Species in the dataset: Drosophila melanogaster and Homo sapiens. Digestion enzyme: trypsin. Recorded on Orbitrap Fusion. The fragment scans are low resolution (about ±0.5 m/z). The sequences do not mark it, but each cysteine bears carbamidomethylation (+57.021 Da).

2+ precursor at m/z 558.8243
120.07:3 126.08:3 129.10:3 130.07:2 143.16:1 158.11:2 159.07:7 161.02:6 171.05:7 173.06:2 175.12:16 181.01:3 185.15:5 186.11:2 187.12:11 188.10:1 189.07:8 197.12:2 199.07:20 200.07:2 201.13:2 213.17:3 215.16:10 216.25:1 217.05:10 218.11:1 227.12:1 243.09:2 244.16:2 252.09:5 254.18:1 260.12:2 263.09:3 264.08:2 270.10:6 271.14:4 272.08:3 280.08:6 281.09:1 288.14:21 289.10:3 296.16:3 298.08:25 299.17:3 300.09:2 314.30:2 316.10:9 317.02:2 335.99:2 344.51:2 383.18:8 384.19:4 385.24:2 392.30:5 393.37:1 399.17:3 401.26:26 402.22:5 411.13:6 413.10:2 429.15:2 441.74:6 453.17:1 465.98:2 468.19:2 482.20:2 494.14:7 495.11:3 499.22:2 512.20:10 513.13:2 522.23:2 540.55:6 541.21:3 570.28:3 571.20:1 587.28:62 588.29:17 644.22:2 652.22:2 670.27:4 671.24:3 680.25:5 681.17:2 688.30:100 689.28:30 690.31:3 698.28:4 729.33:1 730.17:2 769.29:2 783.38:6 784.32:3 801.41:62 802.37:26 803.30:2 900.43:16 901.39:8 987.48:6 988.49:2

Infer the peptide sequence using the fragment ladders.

At charge 2+, a precursor m/z of 558.8243 gives a neutral mass of 1115.634 Da.

The y-ion series, read from the C-terminus, with a start of 19.018 (water plus a proton):
y1 175.12: +156.10 = R
y3 401.26: +226.14 = a gap that could be E + P, or L/I + L/I
y4 587.28: +186.02 = W
y5 688.30: +101.02 = T
y6 801.41: +113.11 = L/I
y7 900.43: +99.02 = V
y8 987.48: +87.05 = S
What remains between the final y ion and the whole peptide (MH+)? 129.16 = E

b ladder as read from the N-terminus, with a proton (1.007) as the base:
b2 217.05: +216.04 = a gap that could be D + T, or E + S
b3 316.10: +99.05 = V

Together the steps give ESVLTW(226.14 Da)R, with each open stretch written as its mass. L is written for L/I.

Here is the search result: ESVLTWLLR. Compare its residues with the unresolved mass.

The gap of 226.14 is LL, calculated 226.168.
Total: 1115.634 Da calculated, 1115.634 Da from the precursor.

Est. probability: 99%
Annotated peaks: 159.07 (imm W), 175.12 (y(1)), 189.07 (a(2)), 199.07 (b(2)-H2O), 217.05 (b(2)), 270.10 (y(2)-H2O), 288.14 (y(2) or a(3)), 298.08 (b(3)-H2O), 316.10 (b(3)), 383.18 (y(3)-H2O), 401.26 (y(3)), 402.22 (y(3) isotope), 411.13 (b(4)-H2O), 512.20 (b(5)-H2O), 513.13 (b(5)-H2O isotope), 570.28 (y(4)-NH3), 571.20 (y(4)-NH3 isotope), 587.28 (y(4)), 588.29 (y(4) isotope), 670.27 (y(5)-H2O), 688.30 (y(5)), 689.28 (y(5) isotope), 698.28 (b(6)-H2O), 783.38 (y(6)-H2O), 801.41 (y(6)), 802.37 (y(6) isotope), 900.43 (y(7)), 901.39 (y(7) isotope), 987.48 (y(8)), 988.49 (y(8) isotope)